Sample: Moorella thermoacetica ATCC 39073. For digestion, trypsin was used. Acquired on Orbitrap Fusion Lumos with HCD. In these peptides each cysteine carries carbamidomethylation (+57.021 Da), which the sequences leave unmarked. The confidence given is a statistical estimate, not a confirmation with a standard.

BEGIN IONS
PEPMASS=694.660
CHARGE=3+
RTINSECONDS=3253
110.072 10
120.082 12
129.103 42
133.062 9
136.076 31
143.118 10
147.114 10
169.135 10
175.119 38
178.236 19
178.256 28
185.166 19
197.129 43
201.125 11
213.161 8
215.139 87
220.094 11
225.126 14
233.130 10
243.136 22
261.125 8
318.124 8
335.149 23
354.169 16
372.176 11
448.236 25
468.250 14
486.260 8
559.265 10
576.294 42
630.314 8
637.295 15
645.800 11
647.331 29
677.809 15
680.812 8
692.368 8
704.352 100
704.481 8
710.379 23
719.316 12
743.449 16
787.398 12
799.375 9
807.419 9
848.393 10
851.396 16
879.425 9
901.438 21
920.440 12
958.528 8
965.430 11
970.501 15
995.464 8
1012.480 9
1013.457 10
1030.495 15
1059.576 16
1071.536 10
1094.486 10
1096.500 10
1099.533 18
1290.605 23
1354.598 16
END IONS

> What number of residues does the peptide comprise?
It has 17 residues.

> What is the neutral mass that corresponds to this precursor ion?
2080.958 Da. Working: subtract the proton mass 1.00728 from the m/z, then multiply by 3.

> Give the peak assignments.
136.076 Y immonium
175.119 y1
215.139 a2
225.126 b2-H2O
233.130 internal-PY-CO
243.136 b2
261.125 internal-PY
318.124 y2-NH3
335.149 y2
354.169 b3-H2O
372.176 b3
448.236 y3
486.260 internal-ELKD
559.265 b9²⁺
576.294 y4
630.314 y5-NH3
645.800 y11-CH4SO²⁺
647.331 y5
677.809 y11²⁺
680.812 b11-H2O²⁺
704.352 y6
710.379 b6-H2O
807.419 b7-H2O
851.396 y7
901.438 y8-CH4SO
920.440 y15²⁺
965.430 y8
970.501 b8-H2O
1094.486 y9
1099.533 b9-H2O
1354.598 y11

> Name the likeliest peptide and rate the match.
EIELKDPYENM(+15.99)GAQLCR [99%]

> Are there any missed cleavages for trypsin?
Total missed: 1 (after K5).

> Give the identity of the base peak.
m/z 704.352 is labelled y6, which refers to the last 6 residues (GAQLCR), charge 1+.

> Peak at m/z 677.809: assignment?
You are looking at y11²⁺ at m/z 677.809, which corresponds to the last 11 residues (PYENMGAQLCR), charge 2+.